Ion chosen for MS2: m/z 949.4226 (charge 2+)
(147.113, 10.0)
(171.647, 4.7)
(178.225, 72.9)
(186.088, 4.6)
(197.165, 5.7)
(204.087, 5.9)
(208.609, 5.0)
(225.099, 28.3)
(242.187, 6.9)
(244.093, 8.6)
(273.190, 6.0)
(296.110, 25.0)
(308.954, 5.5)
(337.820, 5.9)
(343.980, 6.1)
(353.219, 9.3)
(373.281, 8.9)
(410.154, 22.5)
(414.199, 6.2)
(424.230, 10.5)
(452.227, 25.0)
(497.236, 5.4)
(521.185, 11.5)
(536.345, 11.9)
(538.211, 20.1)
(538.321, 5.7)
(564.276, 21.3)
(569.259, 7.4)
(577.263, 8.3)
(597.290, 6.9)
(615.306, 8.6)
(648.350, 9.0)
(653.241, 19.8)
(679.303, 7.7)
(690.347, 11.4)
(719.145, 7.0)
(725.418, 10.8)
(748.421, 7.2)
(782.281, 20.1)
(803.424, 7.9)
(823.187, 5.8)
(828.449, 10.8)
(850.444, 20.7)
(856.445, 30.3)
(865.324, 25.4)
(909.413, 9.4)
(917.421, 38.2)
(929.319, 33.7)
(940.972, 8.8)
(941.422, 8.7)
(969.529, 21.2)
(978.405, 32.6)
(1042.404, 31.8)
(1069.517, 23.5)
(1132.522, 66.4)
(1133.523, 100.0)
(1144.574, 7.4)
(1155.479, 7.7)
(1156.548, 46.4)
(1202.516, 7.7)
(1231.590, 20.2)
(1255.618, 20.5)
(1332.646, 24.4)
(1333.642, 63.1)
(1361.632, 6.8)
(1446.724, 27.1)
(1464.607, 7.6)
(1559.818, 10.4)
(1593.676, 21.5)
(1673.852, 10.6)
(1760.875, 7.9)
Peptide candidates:
1) KLEEDQIIM[Oxidation]EDQNC[Methylthio]K: 99%
PTMs: oxidation on M9 and methylthio (MMTS) blocking on C14 | Molecular formula: C76H128N20O30S3 | Precursor error: +2.1 ppm | Intensity explained: 31% | Species: Mus musculus
Annotated peaks: 147.11 (y1), 242.19 (b2), 296.11 (y2), 353.22 (b3-H2O), 410.15 (y3), 521.19 (y4-NH3), 538.21 (y4), 597.29 (b5-H2O), 615.31 (b5), 653.24 (y5), 782.28 (y6), 828.45 (a7), 856.45 (b7), 865.32 (y7-CH4SO), 917.42 (precursor-CH4SO^2), 929.32 (y7), 969.53 (b8), 978.41 (y8-CH4SO), 1042.40 (y8), 1155.48 (y9)

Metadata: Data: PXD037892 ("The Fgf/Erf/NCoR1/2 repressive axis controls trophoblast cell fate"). Origin (species): Mus musculus. Digested with trypsin. The technique used to fragment the peptides was HCD.